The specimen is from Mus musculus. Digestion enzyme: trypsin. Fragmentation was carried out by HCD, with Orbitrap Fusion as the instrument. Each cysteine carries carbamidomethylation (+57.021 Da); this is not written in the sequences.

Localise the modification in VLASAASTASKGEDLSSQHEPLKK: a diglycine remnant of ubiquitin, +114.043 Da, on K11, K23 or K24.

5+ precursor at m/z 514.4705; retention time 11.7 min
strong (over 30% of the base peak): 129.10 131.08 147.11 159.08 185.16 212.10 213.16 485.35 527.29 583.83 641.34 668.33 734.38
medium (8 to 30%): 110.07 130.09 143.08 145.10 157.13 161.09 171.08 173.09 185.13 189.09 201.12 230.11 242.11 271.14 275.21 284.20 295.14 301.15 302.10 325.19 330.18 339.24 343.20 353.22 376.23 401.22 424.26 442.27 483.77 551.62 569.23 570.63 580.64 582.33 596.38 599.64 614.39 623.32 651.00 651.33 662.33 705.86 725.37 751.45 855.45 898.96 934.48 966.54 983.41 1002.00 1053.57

The modification is located at K11, i.e. VLASAASTASK(gg)GEDLSSQHEPLKK. Placement on K11 fits y4 at 485.35, y9^2 at 527.29 and y13^2 at 734.38; placement on K23 does not. The ions y4 at 485.35, y9^2 at 527.29 and y13^2 at 734.38 fit K11 and not K24.

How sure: 0.99
Labelled peaks:
185.16  a2
734.38  y13^2
485.35  y4
129.10  y1-H2O
527.29  y9^2
213.16  b2
159.08  internal AS
212.10  internal ASA-H2O
147.11  y1
131.08  internal AS-CO
583.83  y10^2
641.34  y11^2
599.64  y15^3
230.11  internal ASA
751.45  y6
898.96  y15^2
275.21  y2
442.27  b5
130.09  y1-NH3
424.26  b5-H2O
301.15  internal ASAA
353.22  b4-H2O
614.39  y5
157.13  internal LA-CO
623.32  y16^3
339.24  internal PLK
483.77  y8^2
185.13  internal LA
145.10  internal TA-CO
855.45  y14^2
1053.57  y9
725.37  y13-H2O^2
143.08  internal AA
934.48  y16^2
570.63  y14^3
966.54  y8
302.10  internal GED
376.23  y6^2
596.38  y5-H2O
201.12  internal LS
161.09  internal ST-CO
110.07  immonium H
284.20  b3
343.20  internal LASA
705.86  y12^2
171.08  internal ST-H2O
330.18  internal SK(gg)
582.33  b7-H2O
401.22  internal ASK(gg)
173.09  internal TA
189.09  internal ST